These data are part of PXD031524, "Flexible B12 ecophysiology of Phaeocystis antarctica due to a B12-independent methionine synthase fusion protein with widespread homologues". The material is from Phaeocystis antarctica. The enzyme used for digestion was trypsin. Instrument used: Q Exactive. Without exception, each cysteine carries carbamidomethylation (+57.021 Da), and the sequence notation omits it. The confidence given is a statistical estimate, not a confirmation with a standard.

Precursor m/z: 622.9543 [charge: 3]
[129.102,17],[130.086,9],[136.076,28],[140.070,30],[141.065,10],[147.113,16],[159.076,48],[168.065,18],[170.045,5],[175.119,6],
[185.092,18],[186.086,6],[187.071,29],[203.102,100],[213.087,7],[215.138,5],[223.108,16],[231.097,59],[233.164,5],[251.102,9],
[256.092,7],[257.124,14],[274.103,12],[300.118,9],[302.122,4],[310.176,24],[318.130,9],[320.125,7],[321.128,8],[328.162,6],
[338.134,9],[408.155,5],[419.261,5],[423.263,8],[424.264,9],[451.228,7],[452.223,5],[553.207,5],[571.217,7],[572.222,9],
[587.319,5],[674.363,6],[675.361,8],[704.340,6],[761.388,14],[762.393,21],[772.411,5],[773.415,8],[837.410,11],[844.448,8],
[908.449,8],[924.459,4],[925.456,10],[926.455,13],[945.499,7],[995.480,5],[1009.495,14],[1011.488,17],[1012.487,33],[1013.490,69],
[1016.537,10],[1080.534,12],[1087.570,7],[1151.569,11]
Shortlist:
1) DASDAANAAATAAM(+15.99)EASGKK, 99%
Formula: C73H123N23O32S
Calculated mass: 1865.8425 Da
Precursor mass error: -0.8 ppm
Matched intensity: 31%
Bond coverage: 11 of 19
From protein: Uncharacterized protein (PANT1444_LOCUS8361, A0A7S0HLR3)
Residues: 162-181
Assigned peaks: [(129.102, "y1-H2O"), (130.086, "y1-NH3"), (147.113, "y1"), (159.076, "a2"), (187.071, "b2"), (256.092, "b3-H2O"), (257.124, "int(AAN)"), (274.103, "b3"), (310.176, "y6^2"), (328.162, "int(AANA)"), (419.261, "y4"), (704.340, "y15^2"), (773.415, "y8-CH4SO"), (837.410, "y8"), (844.448, "y9-CH4SO"), (908.449, "y9"), (945.499, "y10-CH4SO"), (1009.495, "y10"), (1016.537, "y11-CH4SO"), (1080.534, "y11"), (1087.570, "y12-CH4SO"), (1151.569, "y12")]